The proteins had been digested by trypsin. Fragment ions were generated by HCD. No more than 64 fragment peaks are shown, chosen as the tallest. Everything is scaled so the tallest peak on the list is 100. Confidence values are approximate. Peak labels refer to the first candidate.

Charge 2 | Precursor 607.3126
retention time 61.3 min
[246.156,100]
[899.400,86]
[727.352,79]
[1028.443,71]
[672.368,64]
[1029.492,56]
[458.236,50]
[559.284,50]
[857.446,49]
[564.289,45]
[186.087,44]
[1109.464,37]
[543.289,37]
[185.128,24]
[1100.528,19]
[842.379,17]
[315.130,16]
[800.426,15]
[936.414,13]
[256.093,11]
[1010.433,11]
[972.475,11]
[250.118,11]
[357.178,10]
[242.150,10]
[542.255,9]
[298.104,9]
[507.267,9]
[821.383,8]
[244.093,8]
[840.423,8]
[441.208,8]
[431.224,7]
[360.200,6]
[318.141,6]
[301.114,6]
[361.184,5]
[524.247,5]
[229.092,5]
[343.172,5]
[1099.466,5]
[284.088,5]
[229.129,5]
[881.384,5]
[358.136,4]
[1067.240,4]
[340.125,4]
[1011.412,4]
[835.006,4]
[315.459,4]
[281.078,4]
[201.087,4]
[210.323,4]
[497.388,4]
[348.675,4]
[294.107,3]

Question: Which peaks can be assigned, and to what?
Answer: 246.156 y2 | 361.184 y3 | 458.236 y4 | 559.284 y5 | 672.368 y6 | 800.426 y7 | 857.446 y8 | 972.475 y9 | 1029.492 y10 | 1100.528 y11 | 185.128 b2 | 242.150 b3 | 357.178 b4 | 542.255 b6 | 229.129 y2-NH3 | 343.172 y3-H2O | 441.208 y4-NH3 | 840.423 y8-NH3 | 524.247 b6-H2O | 244.093 int AGD | 301.114 int DGQ | 358.136 int GDGQ

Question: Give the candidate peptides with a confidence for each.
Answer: LAGDGQLTPDAR (confidence 99%)
Likely co-fragmented peptide: NAEGDYGFNAR [z=2] - 186.087 b2 | 315.130 b3 | 360.200 y3 | 507.267 y4 | 564.289 y5 | 727.352 y6 | 842.379 y7 | 899.400 y8 | 1028.443 y9